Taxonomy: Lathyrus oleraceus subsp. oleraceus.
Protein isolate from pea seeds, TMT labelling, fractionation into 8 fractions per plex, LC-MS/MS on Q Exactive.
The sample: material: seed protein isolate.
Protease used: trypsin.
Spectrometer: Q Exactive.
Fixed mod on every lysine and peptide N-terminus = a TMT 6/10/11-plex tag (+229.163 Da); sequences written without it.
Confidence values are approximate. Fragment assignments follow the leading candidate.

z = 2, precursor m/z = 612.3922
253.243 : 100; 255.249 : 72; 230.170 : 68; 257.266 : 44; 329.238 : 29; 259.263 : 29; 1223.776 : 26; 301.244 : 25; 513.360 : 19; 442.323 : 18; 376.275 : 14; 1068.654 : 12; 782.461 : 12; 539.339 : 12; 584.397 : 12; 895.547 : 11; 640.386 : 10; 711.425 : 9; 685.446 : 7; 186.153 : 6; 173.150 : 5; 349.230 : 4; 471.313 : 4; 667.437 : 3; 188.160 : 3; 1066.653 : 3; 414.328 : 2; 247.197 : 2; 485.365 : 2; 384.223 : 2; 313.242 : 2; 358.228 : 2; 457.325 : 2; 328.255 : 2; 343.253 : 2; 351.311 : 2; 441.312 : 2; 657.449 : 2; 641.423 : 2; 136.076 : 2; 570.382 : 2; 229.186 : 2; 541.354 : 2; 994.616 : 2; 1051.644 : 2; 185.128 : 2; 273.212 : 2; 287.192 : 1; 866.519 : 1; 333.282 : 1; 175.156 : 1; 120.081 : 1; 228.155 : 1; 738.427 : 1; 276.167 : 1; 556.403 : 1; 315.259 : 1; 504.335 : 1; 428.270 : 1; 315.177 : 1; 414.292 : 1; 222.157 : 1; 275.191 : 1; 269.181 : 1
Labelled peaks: y1+ = 376.275, y2+ = 539.339, y3+ = 640.386, y4+ = 711.425, y5+ = 782.461, y6+ = 895.547, b1+ = 329.238, b2+ = 442.323, b3+ = 513.360, b4+ = 584.397, b5+ = 685.446, b5-H2O+ = 667.437, a1+ = 301.244, a2+ = 414.328, a3+ = 485.365, a4+ = 556.403, a5+ = 657.449, prec+ = 1223.776, imm(Y) = 136.076, cleaved tag = 230.170
Assignment: VLAATYK
Match confidence: 99%
Modifications: only the fixed ones
Bonds covered: 6 of 6
Observed mass: 1222.770 Da
Order taken from the database: none